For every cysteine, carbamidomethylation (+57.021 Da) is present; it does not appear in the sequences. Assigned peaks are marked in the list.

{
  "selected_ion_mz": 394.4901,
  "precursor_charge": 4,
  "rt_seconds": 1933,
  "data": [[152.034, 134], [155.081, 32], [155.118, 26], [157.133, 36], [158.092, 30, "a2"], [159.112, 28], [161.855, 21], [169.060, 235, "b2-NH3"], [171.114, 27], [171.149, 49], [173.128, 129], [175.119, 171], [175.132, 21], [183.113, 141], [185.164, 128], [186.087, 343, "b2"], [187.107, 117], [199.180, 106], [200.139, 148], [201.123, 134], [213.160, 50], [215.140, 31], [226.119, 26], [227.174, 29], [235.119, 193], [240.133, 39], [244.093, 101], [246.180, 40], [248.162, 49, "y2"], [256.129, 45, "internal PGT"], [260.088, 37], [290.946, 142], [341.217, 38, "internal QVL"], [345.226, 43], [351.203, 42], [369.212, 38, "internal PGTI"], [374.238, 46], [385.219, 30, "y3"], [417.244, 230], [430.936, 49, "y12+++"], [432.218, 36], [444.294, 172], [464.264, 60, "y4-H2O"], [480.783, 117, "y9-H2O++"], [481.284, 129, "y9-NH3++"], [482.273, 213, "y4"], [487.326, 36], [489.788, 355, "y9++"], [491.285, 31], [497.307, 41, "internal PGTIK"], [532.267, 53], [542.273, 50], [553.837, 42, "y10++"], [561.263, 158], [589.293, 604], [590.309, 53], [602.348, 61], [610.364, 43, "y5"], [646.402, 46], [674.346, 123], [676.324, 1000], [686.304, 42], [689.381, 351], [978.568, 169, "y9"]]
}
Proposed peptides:
1. GQVLAKPGTIKPHTK, firm, 99%
Modified residues: none
Explained intensity: 28%
Cleavages seen: 8 of 14
From protein: Elongation factor Tu (tufA, P09591)
Residues whose order the peaks leave open: G1-Q2, L4-A5, P7-I10, T14-K15

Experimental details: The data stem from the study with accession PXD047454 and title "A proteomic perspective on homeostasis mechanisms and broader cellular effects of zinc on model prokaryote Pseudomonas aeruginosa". This one is from Pseudomonas aeruginosa PAO1. Recorded for this sample: material: cells; medium: M9 minimal medium; time: 16 h (mid-log phase). The digesting enzyme was trypsin. Instrument of acquisition: Q Exactive.